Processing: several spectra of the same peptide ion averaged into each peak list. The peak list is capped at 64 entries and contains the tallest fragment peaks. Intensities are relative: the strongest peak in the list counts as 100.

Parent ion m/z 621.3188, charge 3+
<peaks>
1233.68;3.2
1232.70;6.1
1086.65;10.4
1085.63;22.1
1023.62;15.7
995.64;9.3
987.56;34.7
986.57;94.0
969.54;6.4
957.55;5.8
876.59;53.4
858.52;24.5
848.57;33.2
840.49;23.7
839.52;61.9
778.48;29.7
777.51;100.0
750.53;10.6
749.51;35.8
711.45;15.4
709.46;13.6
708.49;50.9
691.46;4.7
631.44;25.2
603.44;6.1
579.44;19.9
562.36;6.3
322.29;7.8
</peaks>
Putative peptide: RAPSAFFVFMEEFRK (prob. 99%)
Modifications: none
Elemental formula: C88H128N22O21S
Matched intensity: 81%
Species: Zea mays
Stretches of unproven order: R1-F6, E12-K15
Explained peaks: 562.36 [y4-NH3], 579.44 [y4], 691.46 [y5-NH3], 708.49 [y5], 709.46 [y5 iso1], 777.51 [b7], 778.48 [b7 iso1], 839.52 [y6], 840.49 [y6 iso1], 858.52 [b14^2 or b8-H2O], 876.59 [b8], 969.54 [y7-NH3], 986.57 [y7], 987.56 [y7 iso1], 995.64 [a9], 1023.62 [b9], 1085.63 [y8], 1086.65 [y8 iso1], 1232.70 [y9], 1233.68 [y9 iso1]

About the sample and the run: Species of origin: Zea mays. Fragmentation used: HCD. Fragments were measured at unit resolution, so match them within 0.5 m/z.